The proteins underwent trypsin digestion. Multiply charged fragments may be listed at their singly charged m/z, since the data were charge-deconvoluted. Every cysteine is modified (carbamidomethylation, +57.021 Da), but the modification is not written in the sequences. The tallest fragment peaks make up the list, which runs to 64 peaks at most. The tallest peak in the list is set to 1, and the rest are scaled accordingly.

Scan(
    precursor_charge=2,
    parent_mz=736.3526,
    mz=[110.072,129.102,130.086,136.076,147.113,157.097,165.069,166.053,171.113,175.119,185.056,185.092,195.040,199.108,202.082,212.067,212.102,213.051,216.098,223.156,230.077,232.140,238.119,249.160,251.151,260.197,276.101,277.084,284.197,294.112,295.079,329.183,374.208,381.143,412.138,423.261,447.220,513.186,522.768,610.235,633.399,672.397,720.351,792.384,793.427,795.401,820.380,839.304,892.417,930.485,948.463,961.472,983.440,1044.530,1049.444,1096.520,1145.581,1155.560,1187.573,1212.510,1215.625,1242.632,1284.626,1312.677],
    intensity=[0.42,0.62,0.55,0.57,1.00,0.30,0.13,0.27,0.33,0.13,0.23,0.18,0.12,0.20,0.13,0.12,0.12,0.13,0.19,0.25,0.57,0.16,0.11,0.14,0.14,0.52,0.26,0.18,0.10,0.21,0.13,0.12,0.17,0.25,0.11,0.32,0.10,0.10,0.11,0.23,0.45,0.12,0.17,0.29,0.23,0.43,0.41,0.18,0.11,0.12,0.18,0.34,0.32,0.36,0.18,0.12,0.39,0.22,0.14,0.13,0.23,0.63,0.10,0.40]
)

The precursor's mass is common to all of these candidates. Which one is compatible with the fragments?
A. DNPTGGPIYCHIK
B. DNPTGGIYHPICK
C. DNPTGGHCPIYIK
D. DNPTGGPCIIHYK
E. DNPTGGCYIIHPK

Option C, DNPTGGHCPIYIK. Matching b and y ions: 10 for A, 7 for B, 14 for C, 7 for D and 7 for E.

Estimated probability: 99%
Annotation: y1 (147.11), y2 (260.20), y3 (423.26), y5 (633.40), y6 (793.43), y7 (930.49), y9 (1044.53), y9^2 (522.77), y10 (1145.58), y11 (1242.63), b2 (230.08), b8 (839.30), b10 (1049.44), b11 (1212.51), y1-18 (129.10), y1-17 (130.09), b2-18 (212.07), b2-17 (213.05), a2 (202.08), internal PT-28 (171.11), internal PT (199.11), internal NP (212.10), internal TGG (216.10), internal PIY (374.21), internal GGHC (412.14), immonium H (110.07), immonium Y (136.08)